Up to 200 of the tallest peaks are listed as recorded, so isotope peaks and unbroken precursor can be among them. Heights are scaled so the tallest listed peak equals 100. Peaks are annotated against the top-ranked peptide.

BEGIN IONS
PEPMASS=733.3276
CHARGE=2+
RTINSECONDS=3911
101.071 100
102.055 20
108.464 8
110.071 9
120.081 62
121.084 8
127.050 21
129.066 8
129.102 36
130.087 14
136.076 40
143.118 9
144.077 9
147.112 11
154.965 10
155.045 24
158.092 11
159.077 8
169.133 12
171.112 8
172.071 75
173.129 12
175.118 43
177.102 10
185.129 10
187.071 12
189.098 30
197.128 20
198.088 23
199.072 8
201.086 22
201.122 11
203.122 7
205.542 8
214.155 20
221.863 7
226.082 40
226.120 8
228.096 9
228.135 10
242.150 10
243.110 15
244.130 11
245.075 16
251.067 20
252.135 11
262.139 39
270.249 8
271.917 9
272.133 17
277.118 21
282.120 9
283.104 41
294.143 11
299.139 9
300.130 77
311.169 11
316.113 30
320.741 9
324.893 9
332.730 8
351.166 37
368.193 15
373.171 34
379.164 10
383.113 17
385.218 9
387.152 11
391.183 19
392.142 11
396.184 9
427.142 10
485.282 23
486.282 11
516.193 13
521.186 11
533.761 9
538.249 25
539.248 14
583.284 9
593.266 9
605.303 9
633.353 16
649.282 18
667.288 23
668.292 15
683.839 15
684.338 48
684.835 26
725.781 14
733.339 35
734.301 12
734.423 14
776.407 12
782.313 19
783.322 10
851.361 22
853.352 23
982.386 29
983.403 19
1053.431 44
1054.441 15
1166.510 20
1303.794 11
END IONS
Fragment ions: 147.112 -> y(1) +K; 262.139 -> y(2) +D; 391.183 -> y(3) +E; 538.249 -> y(4) +F; 667.288 -> y(5) +E; 782.313 -> y(6) +D; 853.352 -> y(7) +A; 982.386 -> y(8) +E; 1053.431 -> y(9) +A; 1166.510 -> y(10) +L; 172.071 -> b(2) +GN; 300.130 -> b(3) +Q; 684.338 -> b(7); 129.102 -> y(1)-H2O; 130.087 -> y(1)-NH3; 244.130 -> y(2)-H2O; 373.171 -> y(3)-H2O; 649.282 -> y(5)-H2O; 155.045 -> b(2)-NH3; 282.120 -> b(3)-H2O; 283.104 -> b(3)-NH3; 396.184 -> b(4)-NH3; 144.077 -> a(2); 272.133 -> a(3); 316.113 -> internal-EAD; 387.152 -> internal-AEAD; 392.142 -> internal-DEF; 521.186 -> internal-DEFE; 101.071 -> imm(Q); 102.055 -> imm(E); 120.081 -> imm(F); 121.084 -> imm(F) iso1; 539.248 -> y(4) iso1; 668.292 -> y(5) iso1; 783.322 -> y(6) iso1; 1054.441 -> y(9) iso1
Peptide: GNQLAEADEFEDK, 99%
Molecular formula: C61H92N16O26
Calculated mass: 1464.6369 Da
Mass error: +2.6 ppm
Explained intensity: 50%
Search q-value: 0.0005

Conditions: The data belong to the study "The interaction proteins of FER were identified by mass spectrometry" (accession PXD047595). The sample is from Arabidopsis thaliana. The peptides come from proteins digested with trypsin. Instrument: Q Exactive Plus; fragmentation: HCD.